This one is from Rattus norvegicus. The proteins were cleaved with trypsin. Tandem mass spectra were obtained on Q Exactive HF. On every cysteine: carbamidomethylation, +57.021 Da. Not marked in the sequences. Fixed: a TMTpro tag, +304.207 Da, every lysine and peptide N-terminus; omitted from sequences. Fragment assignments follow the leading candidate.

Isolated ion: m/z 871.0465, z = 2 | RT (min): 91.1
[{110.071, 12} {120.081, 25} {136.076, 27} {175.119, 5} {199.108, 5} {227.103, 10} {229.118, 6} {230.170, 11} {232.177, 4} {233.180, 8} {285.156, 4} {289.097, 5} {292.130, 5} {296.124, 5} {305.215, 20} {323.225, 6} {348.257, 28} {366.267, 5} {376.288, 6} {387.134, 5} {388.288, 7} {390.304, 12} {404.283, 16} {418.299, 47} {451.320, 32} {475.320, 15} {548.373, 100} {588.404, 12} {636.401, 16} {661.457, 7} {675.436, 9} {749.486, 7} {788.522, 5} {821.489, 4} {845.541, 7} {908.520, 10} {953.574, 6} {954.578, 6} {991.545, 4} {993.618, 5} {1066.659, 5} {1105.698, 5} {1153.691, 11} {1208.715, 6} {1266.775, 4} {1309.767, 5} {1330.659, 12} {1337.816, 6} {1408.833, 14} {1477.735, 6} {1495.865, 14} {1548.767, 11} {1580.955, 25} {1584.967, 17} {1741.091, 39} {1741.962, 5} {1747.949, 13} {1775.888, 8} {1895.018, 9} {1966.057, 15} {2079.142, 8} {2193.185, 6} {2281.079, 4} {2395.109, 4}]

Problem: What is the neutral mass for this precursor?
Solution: First m/z − 1.00728, then × 2: 1740.078 Da.

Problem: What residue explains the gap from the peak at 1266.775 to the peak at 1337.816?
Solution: The gap amounts to 71.041; the matching residue is alanine (A) at residue mass 71.037.

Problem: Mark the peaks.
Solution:
120.081,imm F
305.215,cleaved tag
376.288,a1
404.283,b1
451.320,y1
475.320,b2
588.404,b3
636.401,y4
675.436,b4
749.486,y5
788.522,b5
845.541,b6
953.574,y7
954.578,y7 isotope
1066.659,y8
1105.698,b8
1153.691,y9
1266.775,y10
1337.816,y11
1741.091,parent

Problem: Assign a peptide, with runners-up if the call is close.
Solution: VAISLGFLGGAK
Probability correct: 99%